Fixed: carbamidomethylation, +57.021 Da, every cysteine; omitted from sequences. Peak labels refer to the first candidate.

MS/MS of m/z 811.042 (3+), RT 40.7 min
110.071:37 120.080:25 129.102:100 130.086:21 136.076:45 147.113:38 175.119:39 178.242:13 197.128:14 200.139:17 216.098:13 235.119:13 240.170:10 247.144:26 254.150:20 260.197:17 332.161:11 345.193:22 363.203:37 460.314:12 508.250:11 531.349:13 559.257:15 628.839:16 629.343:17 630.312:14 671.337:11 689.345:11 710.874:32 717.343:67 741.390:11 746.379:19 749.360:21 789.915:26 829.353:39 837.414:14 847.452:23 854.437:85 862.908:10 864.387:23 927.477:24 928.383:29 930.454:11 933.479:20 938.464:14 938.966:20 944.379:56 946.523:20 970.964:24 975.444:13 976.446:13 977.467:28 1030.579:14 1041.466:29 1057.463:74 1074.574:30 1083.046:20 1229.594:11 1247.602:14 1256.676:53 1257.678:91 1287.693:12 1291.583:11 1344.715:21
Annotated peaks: 175.119 y1, 508.250 y4, 829.353 y7, 944.379 y8, 1057.463 y9, 717.343 b7, 927.477 b9, 689.345 a7, 559.257 int(PLSM[Oxidation]N), 120.080 immonium F
Assignment: KSDGSLEPLSM[Oxidation]NVIDTGM[Dioxidation]GFER
Assignment confidence: 0.40
Next best: anything else (0.60)
Precursor neutral mass: 2430.104 Da

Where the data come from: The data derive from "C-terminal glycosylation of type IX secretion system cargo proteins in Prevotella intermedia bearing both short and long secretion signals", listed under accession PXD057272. Sample source (organism): Prevotella intermedia ATCC 25611 = DSM 20706. Protease for the digest: trypsin. Spectra were acquired on Orbitrap Fusion Lumos.